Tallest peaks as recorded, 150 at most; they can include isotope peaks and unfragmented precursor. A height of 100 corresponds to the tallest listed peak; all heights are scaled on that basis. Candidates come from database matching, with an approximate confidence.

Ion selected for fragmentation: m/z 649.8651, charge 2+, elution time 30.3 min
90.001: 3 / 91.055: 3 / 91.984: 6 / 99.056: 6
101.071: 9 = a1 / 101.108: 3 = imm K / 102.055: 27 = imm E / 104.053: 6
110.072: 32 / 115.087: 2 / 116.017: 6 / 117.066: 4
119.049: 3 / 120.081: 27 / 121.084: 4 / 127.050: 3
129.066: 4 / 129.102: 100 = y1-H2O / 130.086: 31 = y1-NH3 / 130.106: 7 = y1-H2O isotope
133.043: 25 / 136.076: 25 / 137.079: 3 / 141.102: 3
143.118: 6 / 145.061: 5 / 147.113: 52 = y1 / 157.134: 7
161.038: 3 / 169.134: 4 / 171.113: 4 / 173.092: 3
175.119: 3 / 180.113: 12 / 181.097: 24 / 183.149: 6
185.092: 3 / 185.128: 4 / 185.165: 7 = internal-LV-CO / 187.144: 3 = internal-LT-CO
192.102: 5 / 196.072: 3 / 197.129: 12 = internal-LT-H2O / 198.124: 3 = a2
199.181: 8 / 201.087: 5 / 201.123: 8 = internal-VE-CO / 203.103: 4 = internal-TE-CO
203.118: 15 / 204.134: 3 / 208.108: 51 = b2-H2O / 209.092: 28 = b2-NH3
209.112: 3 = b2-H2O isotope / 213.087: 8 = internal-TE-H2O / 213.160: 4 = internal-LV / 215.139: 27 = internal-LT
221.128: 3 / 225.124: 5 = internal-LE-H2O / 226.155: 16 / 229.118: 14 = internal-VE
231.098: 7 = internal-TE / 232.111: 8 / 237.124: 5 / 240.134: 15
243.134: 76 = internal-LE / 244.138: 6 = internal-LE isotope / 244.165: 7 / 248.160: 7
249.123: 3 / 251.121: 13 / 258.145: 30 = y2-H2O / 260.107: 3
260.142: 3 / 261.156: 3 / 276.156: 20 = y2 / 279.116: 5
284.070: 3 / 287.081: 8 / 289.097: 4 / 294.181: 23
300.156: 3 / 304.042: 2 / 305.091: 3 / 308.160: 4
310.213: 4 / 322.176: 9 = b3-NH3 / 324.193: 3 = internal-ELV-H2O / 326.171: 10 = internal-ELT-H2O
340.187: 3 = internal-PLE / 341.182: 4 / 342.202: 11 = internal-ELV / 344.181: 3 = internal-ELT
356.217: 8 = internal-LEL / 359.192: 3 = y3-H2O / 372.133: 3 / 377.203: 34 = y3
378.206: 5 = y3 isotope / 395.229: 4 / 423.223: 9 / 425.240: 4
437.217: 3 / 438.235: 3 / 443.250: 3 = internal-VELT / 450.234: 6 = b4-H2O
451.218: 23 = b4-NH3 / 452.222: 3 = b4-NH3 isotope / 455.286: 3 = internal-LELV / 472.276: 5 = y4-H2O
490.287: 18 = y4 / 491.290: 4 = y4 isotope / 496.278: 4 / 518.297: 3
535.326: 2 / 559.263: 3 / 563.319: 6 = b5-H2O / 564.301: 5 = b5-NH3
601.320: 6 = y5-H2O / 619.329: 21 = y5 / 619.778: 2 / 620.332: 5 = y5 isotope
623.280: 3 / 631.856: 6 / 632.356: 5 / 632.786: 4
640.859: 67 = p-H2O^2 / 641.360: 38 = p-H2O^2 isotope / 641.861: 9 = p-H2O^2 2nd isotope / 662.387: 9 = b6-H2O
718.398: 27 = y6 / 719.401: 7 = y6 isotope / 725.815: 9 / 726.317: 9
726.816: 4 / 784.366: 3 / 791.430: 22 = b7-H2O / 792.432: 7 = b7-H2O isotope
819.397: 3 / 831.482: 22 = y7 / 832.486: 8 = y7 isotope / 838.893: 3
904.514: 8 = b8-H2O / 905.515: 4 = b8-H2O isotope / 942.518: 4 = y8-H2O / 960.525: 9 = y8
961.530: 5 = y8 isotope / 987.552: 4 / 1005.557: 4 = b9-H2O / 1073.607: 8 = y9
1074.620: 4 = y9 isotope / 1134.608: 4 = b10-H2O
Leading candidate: QPLELVELTEK
Confidence: almost certain
PTMs: none | Matched intensity: 66% | Backbone bonds with an ion: 9 of 10 | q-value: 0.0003 | Protein match: Small ribosomal subunit protein uS9 (rpsI, A0A191W683) | Position in protein: 50-60 | Taxon: Vibrio anguillarum | Precursor neutral mass: 1297.716 Da | Stretches of unproven order: Q1-P2

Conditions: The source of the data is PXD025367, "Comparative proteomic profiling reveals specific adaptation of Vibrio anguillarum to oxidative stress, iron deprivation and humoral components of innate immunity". Sample source (organism): Vibrio anguillarum. Cultures in LB with 2% salt (LBs20) at 25°C harvested at several OD600 values or grown in M9va with salmon serum; pellet and secretome separated, bead homogenization, TCA precipitation, trypsin digestion, nanoLC-MS/MS on Ultimate 3000 with Q Exactive. The protein sample was treated with trypsin for digestion. Setup: Q Exactive, HCD.